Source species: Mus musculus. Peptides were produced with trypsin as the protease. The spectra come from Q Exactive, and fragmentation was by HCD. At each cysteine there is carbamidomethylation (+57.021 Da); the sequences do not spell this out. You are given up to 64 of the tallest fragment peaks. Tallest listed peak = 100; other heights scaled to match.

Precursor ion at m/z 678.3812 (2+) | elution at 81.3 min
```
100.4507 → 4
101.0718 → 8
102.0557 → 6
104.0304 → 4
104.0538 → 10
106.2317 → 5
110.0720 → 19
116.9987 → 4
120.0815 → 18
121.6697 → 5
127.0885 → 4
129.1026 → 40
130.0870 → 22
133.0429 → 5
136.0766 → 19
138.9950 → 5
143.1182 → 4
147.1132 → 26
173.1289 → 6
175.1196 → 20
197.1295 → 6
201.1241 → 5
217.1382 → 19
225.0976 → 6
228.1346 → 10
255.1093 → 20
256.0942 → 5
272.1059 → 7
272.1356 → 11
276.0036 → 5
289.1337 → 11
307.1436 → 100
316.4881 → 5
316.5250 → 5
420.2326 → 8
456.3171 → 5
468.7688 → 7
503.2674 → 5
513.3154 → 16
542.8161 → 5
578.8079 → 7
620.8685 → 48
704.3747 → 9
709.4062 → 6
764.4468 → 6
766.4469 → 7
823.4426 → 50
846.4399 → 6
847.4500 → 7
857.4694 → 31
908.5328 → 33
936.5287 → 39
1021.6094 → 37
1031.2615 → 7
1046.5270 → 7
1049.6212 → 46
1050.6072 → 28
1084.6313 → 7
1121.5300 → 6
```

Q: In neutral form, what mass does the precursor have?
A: Using (m/z − 1.00728) × 2, the mass is 1354.748 Da.

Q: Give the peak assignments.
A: 307.14 y2; 823.44 b8; 620.87 y11 2+; 1049.62 b10; 129.10 y1-H2O; 936.53 b9; 908.53 a9; 857.47 y8-NH3; 147.11 y1; 130.09 y1-NH3; 255.11 b2-NH3; 289.13 y2-H2O; 272.14 b2; 228.13 int(NL); 704.37 y6; 420.23 y3; 468.77 b9 2+; 1084.63 y10; 709.41 b7; 542.82 y10 2+; 133.04 C(cam) immonium

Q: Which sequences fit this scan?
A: {"DRPLGLGNLICK": "confident"}

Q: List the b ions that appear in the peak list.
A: b2, b7, b8, b9 and b10.